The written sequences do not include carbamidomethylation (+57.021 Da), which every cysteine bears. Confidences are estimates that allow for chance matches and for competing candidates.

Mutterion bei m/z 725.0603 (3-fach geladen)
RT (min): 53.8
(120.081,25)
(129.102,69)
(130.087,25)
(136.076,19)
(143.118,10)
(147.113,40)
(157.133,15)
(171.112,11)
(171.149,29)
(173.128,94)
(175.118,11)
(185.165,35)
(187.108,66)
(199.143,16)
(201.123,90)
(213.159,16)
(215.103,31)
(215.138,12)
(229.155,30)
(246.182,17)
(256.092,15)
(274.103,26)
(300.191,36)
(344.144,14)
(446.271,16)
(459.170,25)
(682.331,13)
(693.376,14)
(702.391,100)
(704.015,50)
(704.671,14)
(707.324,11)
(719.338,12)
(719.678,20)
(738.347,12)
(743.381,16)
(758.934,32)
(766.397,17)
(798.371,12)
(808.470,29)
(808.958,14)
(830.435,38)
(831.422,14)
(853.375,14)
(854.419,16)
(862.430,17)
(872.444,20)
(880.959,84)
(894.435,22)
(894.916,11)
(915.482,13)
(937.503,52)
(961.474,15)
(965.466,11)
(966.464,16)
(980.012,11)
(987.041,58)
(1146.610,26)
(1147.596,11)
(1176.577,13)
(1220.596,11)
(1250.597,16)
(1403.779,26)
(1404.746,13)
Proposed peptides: {"TVVITGANTGIGKETAVDLASR": "90%"}
Elemental formula: C92H161N27O33 | Precursor mass error: -7.3 ppm | Explained intensity: 32% | Species: Stylophora pistillata | Observed mass: 2172.159 Da
Assigned peaks: 175.118 -> y1, 446.271 -> y4, 1146.610 -> y11, 766.397 -> y15++, 830.435 -> y17++, 880.959 -> y18++, 937.503 -> y19++, 987.041 -> y20++, 201.123 -> b2, 300.191 -> b3, 872.444 -> y18-NH3++, 173.128 -> a2

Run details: Sample species: Stylophora pistillata. Recorded for this sample: material: whole body tissue; treatment: seawater pCO2 ~940 ppm; time: 62 days; medium: seawater at 28 C; method: Q Exactive HF, label-free. Peptides were generated by digestion with trypsin. Which fragmentation method? HCD.